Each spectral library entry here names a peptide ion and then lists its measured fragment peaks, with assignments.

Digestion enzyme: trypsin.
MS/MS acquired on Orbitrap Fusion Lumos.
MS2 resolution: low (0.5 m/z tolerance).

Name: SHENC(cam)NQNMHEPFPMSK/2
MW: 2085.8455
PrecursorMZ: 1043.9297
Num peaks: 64
110.07 9 imm(H)
129.05 6 y1-H2O
149.88 6
153.01 5
166.87 7
179.13 6
201.10 15
208.12 25
216.26 11
225.09 92 b2
229.16 5
234.14 63 y2
245.19 8
266.99 18
295.33 5
308.20 5
316.34 15
327.07 7
328.04 7
352.23 10
354.14 47 b3
365.00 14
391.24 4
444.03 22
445.15 19
460.97 5
462.22 100 y4
463.32 24 y4+i
468.22 10 b4
493.27 10
508.23 5
511.31 9
512.43 12
528.87 7
561.91 5
591.30 6 y5-H2O
609.34 23 y5
618.46 12
623.30 7
625.19 6
626.62 11
628.15 19 b5
647.49 6
677.18 20
688.18 6
706.32 68 y6
723.27 10
739.28 7
742.38 17 b6
754.24 11
769.57 9
783.06 8
799.32 11
804.56 9
810.03 7
820.04 9
840.20 10
849.75 7
856.50 8
870.36 10 b7
884.27 13
914.25 10
927.26 4
931.79 7 y15^2
Confidence in the match: 99%

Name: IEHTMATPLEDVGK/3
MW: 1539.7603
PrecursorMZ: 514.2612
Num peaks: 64
110.08 42 imm(H)
120.11 13
129.14 30
130.19 25
147.15 25 y1
156.14 13
169.20 10
183.18 30
184.15 9
186.06 11 y2-H2O
187.12 12
199.04 12
204.17 57 y2
205.05 12
211.15 31
215.14 21 a2
239.07 29
240.11 9
243.19 14 b2
245.04 17
249.12 18
267.10 20
267.96 15
303.25 48 y3
304.34 21
326.06 21
340.28 18
358.12 20
369.53 32
370.37 18
379.20 95 y7^2
379.94 96
418.18 34 y4
432.39 37
438.47 17
455.25 61
456.20 22
481.19 38 b4
482.24 25
526.29 28
529.28 19
547.21 85 y5
548.34 38 y5+i
552.24 15
570.27 14
594.18 23 b5-H2O
612.17 18 b5
625.08 14
638.77 52
654.21 18
660.34 52 y6
661.25 45
683.17 40 b6
684.23 25
687.18 41
696.41 20
741.30 16
752.33 21
757.34 94 y7
758.30 100
766.42 30
767.37 44
785.30 16
814.54 10
Confidence in the match: 99%

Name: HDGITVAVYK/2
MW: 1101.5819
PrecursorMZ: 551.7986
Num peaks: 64
110.10 10
116.04 8
129.16 50 y1-H2O
130.11 39
136.07 41 imm(Y)
143.06 12
147.14 59 y1
161.14 11
167.16 7
171.01 16
175.21 5
185.15 17
189.17 14
195.15 6
210.07 5
214.15 5
226.13 8
227.96 5
244.15 13
254.15 15
272.19 9
284.21 6
292.16 14 b3-H2O or y2-H2O
296.05 10
308.19 18
310.20 100 y2 or b3
337.20 9
365.72 11
374.25 7
379.06 7
407.29 6
409.30 17 y3
421.26 11
423.27 23 b4
448.91 16
457.79 24
474.31 10
492.31 15
499.28 22
522.30 31
534.01 15
536.52 24
542.79 28 precursor-H2O^2
549.23 32
605.27 12 b6-H2O
621.34 9
623.17 7
634.26 11
662.24 43
673.38 19
680.41 6 y6
685.34 8
698.42 6
730.42 43
734.34 7
757.21 5
775.37 23
793.37 10 b8
813.49 13
831.45 53
879.53 8
914.48 8
932.42 6
938.46 4 b9-H2O
Confidence in the match: 99%

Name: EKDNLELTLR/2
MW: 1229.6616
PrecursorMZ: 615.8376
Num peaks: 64
102.01 4 a1
110.08 4
120.19 7
129.11 100
130.08 4
139.17 5
175.12 21 y1
185.29 4
195.20 6
197.09 6
222.16 10
226.10 3
230.14 4 a2
233.22 6
240.17 46 b2-H2O
243.14 4
258.19 8 b2
271.21 9 y2-NH3
272.15 7
288.04 5
313.24 5
337.05 12
341.30 4
354.06 6
355.25 15 b3-H2O
369.21 4
372.20 7 y3-NH3
373.24 12 b3
389.28 28 y3
424.27 7
452.23 12
469.12 5 b4-H2O
472.28 5
487.13 5 b4
493.63 5
502.36 49 y4
519.22 5
537.37 8
551.21 22 y9^2
554.10 8
556.45 9
606.86 29 precursor-H2O^2
607.49 7
613.40 15 y5-H2O
631.32 67 y5
632.23 5 y5+i
641.24 9
666.46 4
676.17 4
711.39 5 b6-H2O
713.32 3
726.30 3
744.41 33 y6
761.64 5
794.44 3
795.14 3
817.26 3
835.42 10
841.30 5
858.50 49 y7
859.51 12 y7+i
925.11 4
956.32 8
973.44 38 y8
Confidence in the match: 99%

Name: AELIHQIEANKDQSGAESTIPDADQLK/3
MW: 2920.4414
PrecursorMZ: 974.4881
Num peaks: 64
110.04 29 imm(H)
129.07 19 y1-H2O
130.11 7
147.18 10 y1
164.05 4
173.06 7 a2
201.11 29 b2
226.13 16
242.10 4
243.20 5 y2-NH3
244.15 10
251.03 5
260.18 7 y2
266.06 20
284.08 9
297.27 6
314.21 44 b3
315.10 7
327.17 8
371.23 14 y3-NH3
379.28 10
388.34 9 y3
399.08 19
400.30 7
416.22 14
424.63 8
442.98 7
468.88 8
503.29 10 y4
509.15 8
527.14 10
536.25 9
564.35 14 b5
565.18 9
574.28 32 y5
575.09 13 y5+i
581.24 6
589.29 7
612.30 11
621.80 6
635.64 7
640.30 7
641.23 6
675.96 5
680.35 6
681.63 9
692.41 25 b6
693.43 11 b6+i
748.59 5
755.39 6
769.30 5
772.34 7
786.28 100 y7
787.38 26 y7+i
805.38 15 b7
806.34 10
855.08 7
899.21 5
900.22 8
909.41 6
917.37 6
926.59 5
934.52 11 b8
935.34 8 b8+i
Confidence in the match: 99%